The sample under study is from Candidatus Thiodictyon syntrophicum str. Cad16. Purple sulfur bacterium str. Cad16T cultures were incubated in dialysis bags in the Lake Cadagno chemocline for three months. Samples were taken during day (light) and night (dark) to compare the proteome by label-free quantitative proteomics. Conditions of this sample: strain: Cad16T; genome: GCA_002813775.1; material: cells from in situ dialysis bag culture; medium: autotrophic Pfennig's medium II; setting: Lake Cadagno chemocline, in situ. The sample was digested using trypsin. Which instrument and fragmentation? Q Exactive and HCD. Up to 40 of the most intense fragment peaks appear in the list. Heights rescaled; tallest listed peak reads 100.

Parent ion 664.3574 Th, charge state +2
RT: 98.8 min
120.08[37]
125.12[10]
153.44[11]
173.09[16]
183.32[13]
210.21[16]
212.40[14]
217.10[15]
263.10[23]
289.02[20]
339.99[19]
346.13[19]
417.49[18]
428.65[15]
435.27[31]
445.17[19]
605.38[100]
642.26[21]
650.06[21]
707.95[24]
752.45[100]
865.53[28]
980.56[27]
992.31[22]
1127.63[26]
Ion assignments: 435.27 y3; 605.38 y5; 752.45 y6; 865.53 y7; 980.56 y8; 1127.63 y9; 445.17 b4-H2O; 173.09 a2; 263.10 internal FD; 120.08 Imm-F
Top hit: EAFDLFGILFR, 0.99
Modified residues: none | Molecular formula: C65H94N14O16 | Calculated monoisotopic mass: 1326.6972 Da | Error: +2.3 ppm | Bonds covered: 6 of 10 | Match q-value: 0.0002 | Source protein: NADH-quinone oxidoreductase subunit C (nuoC, A0A2K8UDY9) | Taxon: Candidatus Thiodictyon | Measured neutral mass: 1326.700 Da